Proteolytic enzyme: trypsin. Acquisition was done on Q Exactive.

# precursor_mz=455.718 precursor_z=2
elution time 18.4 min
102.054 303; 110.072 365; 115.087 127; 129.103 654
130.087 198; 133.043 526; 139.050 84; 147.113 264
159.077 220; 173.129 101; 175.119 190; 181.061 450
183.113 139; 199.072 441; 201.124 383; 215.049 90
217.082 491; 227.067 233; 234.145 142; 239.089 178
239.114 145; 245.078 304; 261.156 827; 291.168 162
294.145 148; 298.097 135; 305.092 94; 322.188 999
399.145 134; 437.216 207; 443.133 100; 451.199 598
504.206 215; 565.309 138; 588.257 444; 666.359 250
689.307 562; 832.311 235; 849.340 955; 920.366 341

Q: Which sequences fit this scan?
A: DETKDFR (almost certain)

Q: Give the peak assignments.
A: y1 = 175.12, y2 = 322.19, y3 = 437.22, y4 = 565.31, y5 = 666.36, b2 = 245.08, b2-18 = 227.07, a2 = 217.08, immonium E = 102.05
Probable second peptide in the scan: EDLSAC[+57.0215]THC[+57.0215]GSK/3 at m/z 455.53, with y1 = 147.11, y2 = 234.15, y3 = 291.17, y4 = 451.20, y5 = 588.26, y6 = 689.31, y7 = 849.34